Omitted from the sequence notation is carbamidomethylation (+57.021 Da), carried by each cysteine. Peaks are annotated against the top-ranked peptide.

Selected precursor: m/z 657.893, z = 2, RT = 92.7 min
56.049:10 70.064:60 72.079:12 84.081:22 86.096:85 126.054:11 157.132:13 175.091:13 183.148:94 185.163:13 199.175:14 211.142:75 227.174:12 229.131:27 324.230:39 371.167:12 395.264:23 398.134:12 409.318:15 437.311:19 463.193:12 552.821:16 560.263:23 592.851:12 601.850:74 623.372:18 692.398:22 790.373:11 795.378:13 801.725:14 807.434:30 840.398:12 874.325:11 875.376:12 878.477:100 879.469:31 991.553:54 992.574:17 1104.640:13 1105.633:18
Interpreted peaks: y_6 (692.398), y_7 +D (807.434), y_8 +A (878.477), y_9 +L (991.553), y_10 +I (1104.640), y_10^2 (552.821), b_2 +LP (211.142), b_3 +I (324.230), b_4 +L (437.311), b_6 +AD (623.372), y_2-NH3 (229.131), a_2 (183.148), a_4 (409.318), internal IL (227.174), internal PILA (395.264), immonium P (70.064), immonium L/I (86.096)
Proposed peptides:
* LPILADYGLLAR (very likely, 90%)
Chemical formula: C62H103N15O16; Calculated monoisotopic mass: 1313.7707 Da; Share of listed intensity explained: 64%; Cleavages seen: 5 of 11; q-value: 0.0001; Protein's organism: Haloferax mediterranei; Measured neutral mass: 1313.771 Da

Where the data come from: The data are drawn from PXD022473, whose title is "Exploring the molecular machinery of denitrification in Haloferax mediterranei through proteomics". The sample derives from Haloferax mediterranei ATCC 33500. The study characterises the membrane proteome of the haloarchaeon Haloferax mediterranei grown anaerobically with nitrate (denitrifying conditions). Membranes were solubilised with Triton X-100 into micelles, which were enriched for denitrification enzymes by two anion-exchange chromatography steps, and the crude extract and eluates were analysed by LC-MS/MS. Sample details: strain: R-4 (ATCC 33500); material: membrane fraction (detergent micelles); genotype: wild type; treatment: anaerobic with 50 mM nitrate (denitrifying); time: 6 days anaerobic incubation; medium: 20% salt water with 0.5% yeast extract; extract: Triton X-100 solubilised membrane proteins; method: reversed-phase peptide LC, positive ESI QTOF, Auto MS/MS. The digestion used trypsin. The spectra were recorded with CID fragmentation.